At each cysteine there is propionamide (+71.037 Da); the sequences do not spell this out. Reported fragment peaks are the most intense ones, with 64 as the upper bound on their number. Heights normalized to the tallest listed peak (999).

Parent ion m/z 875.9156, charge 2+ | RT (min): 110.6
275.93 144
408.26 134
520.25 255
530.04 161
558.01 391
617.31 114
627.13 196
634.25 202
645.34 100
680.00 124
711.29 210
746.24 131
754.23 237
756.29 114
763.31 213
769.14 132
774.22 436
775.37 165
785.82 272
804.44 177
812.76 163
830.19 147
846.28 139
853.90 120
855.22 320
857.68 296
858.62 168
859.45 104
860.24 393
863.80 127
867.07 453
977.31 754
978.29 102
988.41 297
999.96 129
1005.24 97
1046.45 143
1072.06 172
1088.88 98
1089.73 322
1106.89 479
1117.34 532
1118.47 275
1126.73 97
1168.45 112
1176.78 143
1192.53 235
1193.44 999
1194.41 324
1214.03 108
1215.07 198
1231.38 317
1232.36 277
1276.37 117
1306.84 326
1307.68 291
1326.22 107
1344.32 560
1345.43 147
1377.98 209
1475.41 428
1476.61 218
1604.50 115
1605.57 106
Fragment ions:
y2	275.93
y4	520.25
y5	634.25
y6	763.31
y8	977.31
y10	1193.44
b5	558.01
b6	645.34
b7	774.22
b9	988.41
b10	1117.34
b11	1231.38
b12	1344.32
b13	1475.41
b14	1604.50
b6-H2O	627.13
b7-H2O	756.29
b8-H2O	855.22
a5	530.04
a6 or y5-NH3	617.31
y6-NH3 or a7	746.24
p-H2O²⁺	867.07
b7 M+1	775.37
y8 M+1	978.29
b10 M+1	1118.47
y10 M+1	1194.41
b11 M+1	1232.36
b12 M+1	1345.43
b14 M+1	1605.57
Leading candidate: MLEALSEVDENLMEK (0.99)
PTMs: none
Molecular formula: C73H123N17O28S2
Explained intensity: 57%
Bond coverage: 9 of 14
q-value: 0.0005
Source protein: Elongation factor G (fusA, A0A4P9C8N5)
Neutral mass: 1749.817 Da
Order not shown by the fragments: M1-L5, V8-D9

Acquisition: Species of origin: Eubacterium maltosivorans. Eubacterium maltosivorans, a human intestinal acetogen, was grown on lactate plus acetate, on H2/CO2, or on glucose to find proteins involved in lactate use and in the Wood-Ljungdahl pathway. Cell proteomes from each growth condition (three biological replicates each) were compared. Sample details: material: cells; time: late exponential phase. Digestion protease: trypsin. The measurements used LTQ Orbitrap as the mass spectrometer and CID for fragmentation. Expect fragment mass errors of up to 0.5 m/z.